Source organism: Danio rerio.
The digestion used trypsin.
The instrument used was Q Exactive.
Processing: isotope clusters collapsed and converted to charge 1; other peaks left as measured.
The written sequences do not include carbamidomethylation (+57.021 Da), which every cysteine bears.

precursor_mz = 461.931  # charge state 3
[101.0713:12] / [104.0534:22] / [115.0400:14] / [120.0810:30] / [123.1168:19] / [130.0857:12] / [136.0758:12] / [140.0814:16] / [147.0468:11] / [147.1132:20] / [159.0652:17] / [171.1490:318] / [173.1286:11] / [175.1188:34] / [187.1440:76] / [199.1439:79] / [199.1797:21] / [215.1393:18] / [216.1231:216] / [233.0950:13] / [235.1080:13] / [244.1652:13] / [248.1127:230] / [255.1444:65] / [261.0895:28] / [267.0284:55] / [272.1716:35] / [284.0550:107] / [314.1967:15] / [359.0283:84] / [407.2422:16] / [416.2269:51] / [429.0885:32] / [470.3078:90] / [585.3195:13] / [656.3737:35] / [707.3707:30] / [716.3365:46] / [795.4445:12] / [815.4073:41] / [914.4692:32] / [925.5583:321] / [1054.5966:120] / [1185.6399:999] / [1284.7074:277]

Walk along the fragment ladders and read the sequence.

Taking the precursor at m/z 461.931 with its charge of 3+, we get a neutral mass of 1382.771 Da.

y ions, from the C-terminus, starting at water plus a proton (19.018):
y1 175.1188: +156.1010 = R
y2 272.1716: +97.0528 = P
y4 470.3078: +198.1362 = possibly V + V
y ion 656.3737: +186.0659 = a gap consistent with W, or A + D, or E + G
y ion 925.5583: +269.1846 = a gap consistent with L/I + R
y ion 1054.5966: +129.0383 = E
y ion 1185.6399: +131.0433 = M
y ion 1284.7074: +99.0675 = V
Step from the last y ion to MH+: 99.07 = V

From a start of one proton (1.007), the b ions read from the N-terminal end:
b2 199.1439: +198.1366 = possibly V + V
b ion 914.4692: +715.3253 = a gap of unknown composition

Result: VVME<269.1846><186.0659><198.1362>PR, incomplete where a mass is shown.

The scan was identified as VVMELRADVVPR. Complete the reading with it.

The gap of 269.1846 is LR, calculated 269.185.
The gap of 186.0659 is AD, calculated 186.064.
The gap of 198.1362 is VV, calculated 198.137.
Whole peptide: calculated 1382.770 Da, measured 1382.771.

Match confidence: 0.99
Identified fragments: 104.0534 is imm M; 171.1490 is a2; 175.1188 is y1; 199.1439 is b2; 233.0950 is internal ME-CO; 255.1444 is y2-NH3; 261.0895 is internal ME; 272.1716 is y2; 470.3078 is y4; 656.3737 is y6; 795.4445 is y7-NH3; 914.4692 is b8; 925.5583 is y8; 1054.5966 is y9; 1185.6399 is y10; 1284.7074 is y11